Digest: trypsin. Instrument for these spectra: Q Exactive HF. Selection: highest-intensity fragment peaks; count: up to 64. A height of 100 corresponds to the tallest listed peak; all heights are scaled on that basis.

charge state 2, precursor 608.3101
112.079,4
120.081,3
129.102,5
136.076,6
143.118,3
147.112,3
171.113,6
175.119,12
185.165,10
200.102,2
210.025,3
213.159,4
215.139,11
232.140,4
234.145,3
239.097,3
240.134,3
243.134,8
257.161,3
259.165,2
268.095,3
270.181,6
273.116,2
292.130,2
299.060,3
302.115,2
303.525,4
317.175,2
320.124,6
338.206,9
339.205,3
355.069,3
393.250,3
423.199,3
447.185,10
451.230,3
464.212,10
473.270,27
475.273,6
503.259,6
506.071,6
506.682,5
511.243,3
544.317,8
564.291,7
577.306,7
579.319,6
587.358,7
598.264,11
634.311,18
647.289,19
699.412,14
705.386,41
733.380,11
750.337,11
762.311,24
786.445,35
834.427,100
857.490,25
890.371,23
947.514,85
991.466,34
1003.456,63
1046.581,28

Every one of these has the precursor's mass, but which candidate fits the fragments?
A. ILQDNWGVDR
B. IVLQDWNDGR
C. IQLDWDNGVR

Final answer: B, IVLQDWNDGR. The number of matched b and y ions is 1 for A, 7 for B and 1 for C.

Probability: 0.99
Assignments: y(1) = 175.12, y(2) = 232.14, y(5) = 647.29, y(6) = 762.31, y(7) = 890.37, y(8) = 1003.46, b(2) = 213.16, a(2) = 185.17